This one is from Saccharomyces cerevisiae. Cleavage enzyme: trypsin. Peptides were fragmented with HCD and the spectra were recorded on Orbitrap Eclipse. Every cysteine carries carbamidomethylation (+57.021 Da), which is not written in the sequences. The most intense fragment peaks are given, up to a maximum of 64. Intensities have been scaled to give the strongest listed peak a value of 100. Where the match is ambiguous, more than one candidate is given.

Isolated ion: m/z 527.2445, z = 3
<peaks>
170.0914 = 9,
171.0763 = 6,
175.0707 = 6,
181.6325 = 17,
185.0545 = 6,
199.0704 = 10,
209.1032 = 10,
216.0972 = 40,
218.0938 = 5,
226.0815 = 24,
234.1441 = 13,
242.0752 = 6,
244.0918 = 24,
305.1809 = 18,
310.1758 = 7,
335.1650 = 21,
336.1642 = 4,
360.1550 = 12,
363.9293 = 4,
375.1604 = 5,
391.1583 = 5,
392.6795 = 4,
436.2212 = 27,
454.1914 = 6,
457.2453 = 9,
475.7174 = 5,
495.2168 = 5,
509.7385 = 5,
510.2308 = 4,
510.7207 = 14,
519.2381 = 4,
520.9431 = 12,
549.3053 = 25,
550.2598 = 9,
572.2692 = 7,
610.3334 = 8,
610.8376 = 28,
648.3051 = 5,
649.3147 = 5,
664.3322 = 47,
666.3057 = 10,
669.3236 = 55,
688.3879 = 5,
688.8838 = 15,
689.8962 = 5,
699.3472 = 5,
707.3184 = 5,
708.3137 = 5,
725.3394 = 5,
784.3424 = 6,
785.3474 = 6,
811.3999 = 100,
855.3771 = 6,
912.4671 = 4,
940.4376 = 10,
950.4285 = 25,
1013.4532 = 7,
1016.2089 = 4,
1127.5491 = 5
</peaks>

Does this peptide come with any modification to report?
Nope.

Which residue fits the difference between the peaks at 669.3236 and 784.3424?
The spacing of 115.0188 matches aspartate (D), whose residue mass is 115.0269.

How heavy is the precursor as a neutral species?
Using (m/z − 1.00728) × 3, the mass is 1578.712 Da.

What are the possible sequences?
NMAHLSAADPDFYK
Posterior probability: 99%
Runners-up: -

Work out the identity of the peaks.
y2: 310.1758
y3: 457.2453
y4: 572.2692
y5: 669.3236
y5(2+): 335.1650
y6: 784.3424
y6(2+): 392.6795
y7: 855.3771
y9: 1013.4532
b4: 454.1914
b7: 725.3394
b7-H2O: 707.3184
b7-NH3: 708.3137
a2: 218.0938
y6+i: 785.3474

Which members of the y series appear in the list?
y2, y3, y4, y5, y6, y7 and y9.